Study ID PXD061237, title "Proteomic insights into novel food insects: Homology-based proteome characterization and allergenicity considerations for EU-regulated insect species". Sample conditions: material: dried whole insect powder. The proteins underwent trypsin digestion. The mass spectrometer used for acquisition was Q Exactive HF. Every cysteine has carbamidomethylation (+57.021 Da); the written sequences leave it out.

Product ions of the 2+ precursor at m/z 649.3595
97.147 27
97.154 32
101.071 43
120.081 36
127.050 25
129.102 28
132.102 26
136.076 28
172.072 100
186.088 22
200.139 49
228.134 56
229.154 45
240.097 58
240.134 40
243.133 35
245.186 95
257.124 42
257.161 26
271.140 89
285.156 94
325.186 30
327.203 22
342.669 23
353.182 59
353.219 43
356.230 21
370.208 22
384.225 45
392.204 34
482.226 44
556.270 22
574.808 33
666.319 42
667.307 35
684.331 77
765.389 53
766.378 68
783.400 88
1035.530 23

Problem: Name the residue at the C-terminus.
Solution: Leucine or isoleucine, i.e. L/I.

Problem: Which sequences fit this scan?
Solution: QQLEGQVVGNLL
Certainty: 0.99
Runners-up: n/a

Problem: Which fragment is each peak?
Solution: a1 at 101.071, y1 at 132.102, int GN at 172.072, int GQ at 186.088, int QV-CO at 200.139, int QV at 228.134, b2-NH3 at 240.097, int LE at 243.133, y2 at 245.186, b2 at 257.124, int VGN at 271.140, int GQV at 285.156, int QVV at 327.203, b3-NH3 at 353.182, b3 at 370.208, int GQVV at 384.225, b4-NH3 at 482.226, b5 at 556.270, b6-H2O at 666.319, b6-NH3 at 667.307, b6 at 684.331, b7-H2O at 765.389, b7-NH3 at 766.378, b7 at 783.400, b10-H2O at 1035.530

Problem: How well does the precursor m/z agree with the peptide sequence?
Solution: Expected m/z 649.3592; deviation +0.5 ppm.

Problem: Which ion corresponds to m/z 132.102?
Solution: mz=132.102; ion=y1; description=the last residue (L), charge 1+

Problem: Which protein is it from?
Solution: Vitellogenin B (A0A4Y5R7W2, Locusta migratoria), residues 408 to 419.